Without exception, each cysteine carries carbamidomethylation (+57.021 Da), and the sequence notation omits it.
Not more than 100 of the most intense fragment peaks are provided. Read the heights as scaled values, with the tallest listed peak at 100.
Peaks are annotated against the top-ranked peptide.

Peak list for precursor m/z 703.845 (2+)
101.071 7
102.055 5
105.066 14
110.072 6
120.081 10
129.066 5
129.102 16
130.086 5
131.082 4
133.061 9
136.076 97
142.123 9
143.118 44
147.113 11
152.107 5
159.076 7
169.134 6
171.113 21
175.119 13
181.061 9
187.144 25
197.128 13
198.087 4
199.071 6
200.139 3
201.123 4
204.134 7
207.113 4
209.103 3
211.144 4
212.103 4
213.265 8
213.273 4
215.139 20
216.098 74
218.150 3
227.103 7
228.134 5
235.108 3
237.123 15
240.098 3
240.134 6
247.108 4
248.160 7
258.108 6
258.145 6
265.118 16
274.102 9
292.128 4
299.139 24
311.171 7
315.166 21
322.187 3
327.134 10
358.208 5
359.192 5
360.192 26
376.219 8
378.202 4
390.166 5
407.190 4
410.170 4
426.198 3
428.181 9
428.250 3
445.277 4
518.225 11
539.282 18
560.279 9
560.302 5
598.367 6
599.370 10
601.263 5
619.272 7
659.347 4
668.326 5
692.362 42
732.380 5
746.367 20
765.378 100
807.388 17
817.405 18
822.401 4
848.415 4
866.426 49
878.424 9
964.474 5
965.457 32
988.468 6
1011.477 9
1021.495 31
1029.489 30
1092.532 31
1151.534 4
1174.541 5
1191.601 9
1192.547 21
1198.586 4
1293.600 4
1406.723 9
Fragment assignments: 147.113 y1; 248.160 y2; 376.219 y3; 539.282 y4; 668.326 y5; 765.378 y6; 866.426 y7; 1029.489 y8; 1192.547 y9; 1293.600 y10; 215.139 b2; 378.202 b3; 129.102 y1-H2O; 130.086 y1-NH3; 358.208 y3-H2O; 359.192 y3-NH3; 848.415 y7-H2O; 1011.477 y8-H2O; 1174.541 y9-H2O; 197.128 b2-H2O; 360.192 b3-H2O; 187.144 a2; 390.166 PEY internal; 410.170 TYY-H2O internal; 428.181 TYY internal; 518.225 PEYQ internal; 619.272 PEYQT internal; 101.071 imm. Q; 102.055 imm. E; 136.076 imm. Y
Leading candidate: LTYYTPEYQTK (confidence 99%)
Monoisotopic mass: 1405.6765 Da
Bond coverage: 10 of 10
Stretches of unproven order: none

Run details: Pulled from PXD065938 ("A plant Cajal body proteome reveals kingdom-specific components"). The sample was prepared from Nicotiana benthamiana. The sample was digested using trypsin. Note that fragments of known charge are reported as if singly charged.